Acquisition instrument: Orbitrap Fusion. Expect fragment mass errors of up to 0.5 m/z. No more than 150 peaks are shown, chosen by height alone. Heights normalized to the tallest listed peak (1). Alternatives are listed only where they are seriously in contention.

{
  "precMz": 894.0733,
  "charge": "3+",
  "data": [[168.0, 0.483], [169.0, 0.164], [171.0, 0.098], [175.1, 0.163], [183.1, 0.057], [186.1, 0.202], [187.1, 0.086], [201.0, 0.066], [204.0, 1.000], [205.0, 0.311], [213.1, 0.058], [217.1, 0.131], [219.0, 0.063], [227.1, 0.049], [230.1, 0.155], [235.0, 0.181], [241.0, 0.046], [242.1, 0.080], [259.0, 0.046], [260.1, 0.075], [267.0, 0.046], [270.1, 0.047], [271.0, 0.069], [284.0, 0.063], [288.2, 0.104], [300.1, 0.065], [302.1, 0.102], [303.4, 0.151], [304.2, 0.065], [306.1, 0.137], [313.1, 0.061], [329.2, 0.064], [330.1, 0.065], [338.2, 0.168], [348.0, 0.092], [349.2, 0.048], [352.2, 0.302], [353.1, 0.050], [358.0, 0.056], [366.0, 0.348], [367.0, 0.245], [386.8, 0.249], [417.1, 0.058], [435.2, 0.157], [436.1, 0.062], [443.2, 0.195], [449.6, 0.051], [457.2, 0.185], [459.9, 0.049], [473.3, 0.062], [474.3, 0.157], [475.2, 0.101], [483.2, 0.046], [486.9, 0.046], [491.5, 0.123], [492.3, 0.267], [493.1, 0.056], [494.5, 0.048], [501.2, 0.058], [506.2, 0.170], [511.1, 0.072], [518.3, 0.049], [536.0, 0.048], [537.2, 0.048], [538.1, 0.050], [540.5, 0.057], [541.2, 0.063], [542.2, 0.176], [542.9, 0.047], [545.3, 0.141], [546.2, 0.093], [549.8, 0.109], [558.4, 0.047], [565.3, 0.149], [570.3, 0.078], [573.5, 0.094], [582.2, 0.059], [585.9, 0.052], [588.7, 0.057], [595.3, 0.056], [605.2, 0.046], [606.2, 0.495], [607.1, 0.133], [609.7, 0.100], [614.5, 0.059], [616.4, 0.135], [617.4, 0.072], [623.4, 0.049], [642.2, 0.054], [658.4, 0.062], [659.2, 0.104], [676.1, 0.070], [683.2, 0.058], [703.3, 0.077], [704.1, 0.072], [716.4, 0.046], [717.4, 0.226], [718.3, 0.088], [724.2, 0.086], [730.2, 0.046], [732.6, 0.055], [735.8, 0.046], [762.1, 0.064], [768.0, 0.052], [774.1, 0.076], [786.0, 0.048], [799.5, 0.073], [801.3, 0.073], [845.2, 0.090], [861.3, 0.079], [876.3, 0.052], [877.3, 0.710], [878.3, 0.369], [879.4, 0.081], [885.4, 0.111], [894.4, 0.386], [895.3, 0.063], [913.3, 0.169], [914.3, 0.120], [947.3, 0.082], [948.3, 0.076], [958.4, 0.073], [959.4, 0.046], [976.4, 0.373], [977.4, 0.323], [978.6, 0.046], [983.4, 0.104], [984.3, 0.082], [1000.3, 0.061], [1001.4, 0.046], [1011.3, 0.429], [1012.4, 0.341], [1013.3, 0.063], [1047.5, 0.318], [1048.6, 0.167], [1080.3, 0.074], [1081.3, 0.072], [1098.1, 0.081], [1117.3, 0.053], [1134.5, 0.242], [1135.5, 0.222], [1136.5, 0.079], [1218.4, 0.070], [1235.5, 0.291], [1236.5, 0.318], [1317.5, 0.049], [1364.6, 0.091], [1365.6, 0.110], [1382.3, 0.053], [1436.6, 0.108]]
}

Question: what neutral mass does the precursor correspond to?
The neutral mass is 2679.198 Da, from (m/z − 1.00728) × 3.

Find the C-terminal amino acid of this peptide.
Arginine (R).

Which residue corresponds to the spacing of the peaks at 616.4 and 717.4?
gap=101.0; residue=threonine (T); residue mass=101.0

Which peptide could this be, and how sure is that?
(tmt)-C(cam)M(ox)S(ph)PPISM(ox)AETSAVC(cam)TAASVIR [firm, 99%]

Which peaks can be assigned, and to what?
y(8) at 877.3; b(3)-H3PO4 at 606.2; b(6) at 1011.3; y(9) at 976.4; y(8) M+1 at 878.3; b(6) M+1 at 1012.4; y(10) at 1047.5; y(12) at 1235.5; y(11) at 1134.5; y(7) at 717.4; b(6)-H3PO4 at 913.3; y(10) M+1 at 1048.6; y(1) at 175.1; y(4) at 474.3; y(5) at 545.3; y(6) at 616.4; b(3)-H3PO4 M+1 at 607.1; b(6)-H3PO4 M+1 at 914.3; y(2) at 288.2; a(6) at 983.4; y(13) at 1364.6; b(4)-H3PO4 at 703.3; b(7)-H2O at 1080.3; b(4) at 801.3; y(9)-H2O at 958.4; y(6) M+1 at 617.4; b(9)-H3PO4 at 1218.4; a(3) at 676.1; b(7)-H3PO4 at 1000.3; b(2) at 537.2; y(2)-H2O at 270.1; b(7)-H3PO4 M+1 at 1001.4

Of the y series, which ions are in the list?
y1, y2, y4, y5, y6, y7, y8, y9, y10, y11, y12 and y13.

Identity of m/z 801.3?
m/z 801.3 is assigned as b(4), that is, the first 4 residues (CMSP), charge 1+.

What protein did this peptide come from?
2-hydroxyacyl-CoA lyase 1 (HACL1, Q9UJ83), residues 190 to 211.

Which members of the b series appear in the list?
b2, b4 and b6.